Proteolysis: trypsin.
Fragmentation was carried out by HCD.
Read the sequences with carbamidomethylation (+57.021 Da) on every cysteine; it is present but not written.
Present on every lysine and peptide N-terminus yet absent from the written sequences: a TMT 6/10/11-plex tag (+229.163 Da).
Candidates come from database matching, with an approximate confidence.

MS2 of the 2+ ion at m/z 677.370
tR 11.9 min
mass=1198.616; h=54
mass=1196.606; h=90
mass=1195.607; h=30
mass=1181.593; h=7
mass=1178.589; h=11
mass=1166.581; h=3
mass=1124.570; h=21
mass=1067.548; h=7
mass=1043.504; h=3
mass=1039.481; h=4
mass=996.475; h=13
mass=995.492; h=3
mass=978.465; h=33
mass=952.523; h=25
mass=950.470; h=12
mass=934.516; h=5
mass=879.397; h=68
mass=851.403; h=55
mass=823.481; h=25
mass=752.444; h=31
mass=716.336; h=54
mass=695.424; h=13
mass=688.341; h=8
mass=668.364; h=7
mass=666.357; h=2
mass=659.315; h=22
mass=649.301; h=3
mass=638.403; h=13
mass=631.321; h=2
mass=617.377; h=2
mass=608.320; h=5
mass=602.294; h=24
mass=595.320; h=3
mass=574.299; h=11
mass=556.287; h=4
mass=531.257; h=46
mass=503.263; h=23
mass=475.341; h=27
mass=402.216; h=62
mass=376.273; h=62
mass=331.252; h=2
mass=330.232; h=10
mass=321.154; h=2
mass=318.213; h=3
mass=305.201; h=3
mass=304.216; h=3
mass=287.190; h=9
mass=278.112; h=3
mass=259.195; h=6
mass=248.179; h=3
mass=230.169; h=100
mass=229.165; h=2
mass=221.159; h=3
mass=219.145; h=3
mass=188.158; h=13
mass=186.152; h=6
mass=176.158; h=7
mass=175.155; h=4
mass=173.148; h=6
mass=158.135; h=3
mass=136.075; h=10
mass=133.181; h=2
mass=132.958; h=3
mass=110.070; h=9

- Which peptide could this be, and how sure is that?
  GDEAGGYVK
P(correct): 0.99

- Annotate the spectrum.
  y1 at 376.273 | y2 at 475.341 | y3 at 638.403 | y4 at 695.424 | y5 at 752.444 | y6 at 823.481 | y7 at 952.523 | y8 at 1067.548 | b1 at 287.190 | b2 at 402.216 | b3 at 531.257 | b4 at 602.294 | b5 at 659.315 | b6 at 716.336 | b7 at 879.397 | b8 at 978.465 | y7-H2O at 934.516 | a1 at 259.195 | a3 at 503.263 | a4 at 574.299 | a5 at 631.321 | a6 at 688.341 | a7 at 851.403 | a8 at 950.470 | prec-H2O++ at 668.364 | internal GGY at 278.112 | immonium Y at 136.075 | intact tag at 230.169

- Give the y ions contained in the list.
  y1, y2, y3, y4, y5, y6, y7 and y8.

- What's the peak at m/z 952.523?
  That's y7 at m/z 952.523, in other words the last 7 residues (EAGGYVK), charge 1+.